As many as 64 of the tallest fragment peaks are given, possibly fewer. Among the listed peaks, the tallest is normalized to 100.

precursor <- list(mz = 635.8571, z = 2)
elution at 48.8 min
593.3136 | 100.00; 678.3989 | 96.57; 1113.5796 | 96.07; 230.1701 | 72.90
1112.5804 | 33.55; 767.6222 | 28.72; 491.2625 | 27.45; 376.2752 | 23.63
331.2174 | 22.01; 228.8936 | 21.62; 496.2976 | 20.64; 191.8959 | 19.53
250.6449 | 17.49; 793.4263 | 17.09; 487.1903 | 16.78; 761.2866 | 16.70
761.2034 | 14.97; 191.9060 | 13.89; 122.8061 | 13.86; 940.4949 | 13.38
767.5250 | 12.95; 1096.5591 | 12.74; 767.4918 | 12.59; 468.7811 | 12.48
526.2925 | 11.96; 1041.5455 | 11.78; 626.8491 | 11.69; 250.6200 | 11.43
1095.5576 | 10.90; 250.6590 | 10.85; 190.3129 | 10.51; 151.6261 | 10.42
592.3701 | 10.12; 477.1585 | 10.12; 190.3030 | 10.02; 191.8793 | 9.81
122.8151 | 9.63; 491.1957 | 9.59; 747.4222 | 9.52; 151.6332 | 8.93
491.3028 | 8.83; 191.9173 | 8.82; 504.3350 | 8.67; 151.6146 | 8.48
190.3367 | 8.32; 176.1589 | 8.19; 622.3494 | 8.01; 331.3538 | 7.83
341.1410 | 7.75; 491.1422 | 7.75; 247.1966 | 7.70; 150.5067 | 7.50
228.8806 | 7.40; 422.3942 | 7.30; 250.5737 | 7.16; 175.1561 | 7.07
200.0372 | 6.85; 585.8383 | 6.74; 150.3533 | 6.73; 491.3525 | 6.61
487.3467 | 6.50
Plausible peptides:
  [TMT6plex]-TFN[Deamidated]SSQK[TMT6plex] | 0.98
Mods: a TMT 6/10/11-plex tag on the N-terminus, deamidation on N3 and a TMT 6/10/11-plex tag on K7
Molecular formula: C50[13C]8H93N11[15N]2O18
Error: +2.0 ppm
Intensity explained: 34%
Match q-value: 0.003
Neutral mass: 1269.700 Da
Peak identities:
230.1701,cleaved tag
331.2174,b_1
376.2752,y_1
504.3350,y_2
593.3136,b_3
626.8491,parent-H2O^2
678.3989,y_4
793.4263,y_5
940.4949,y_6

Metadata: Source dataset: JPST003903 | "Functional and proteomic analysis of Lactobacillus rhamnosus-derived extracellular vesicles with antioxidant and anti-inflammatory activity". Sample organism: Lacticaseibacillus rhamnosus. The sample: strain: BS-Pro-8 (KCTC 15876BP); material: bacterial vesicles (extracellular vesicles and cell-derived vesicles, pooled); method: TMT 6-plex, nano-LC C18, Orbitrap Exploris 480; tmt channels: extracellular vesicles and cell-derived vesicles. Digestion enzyme: trypsin. Fragmentation mode: HCD.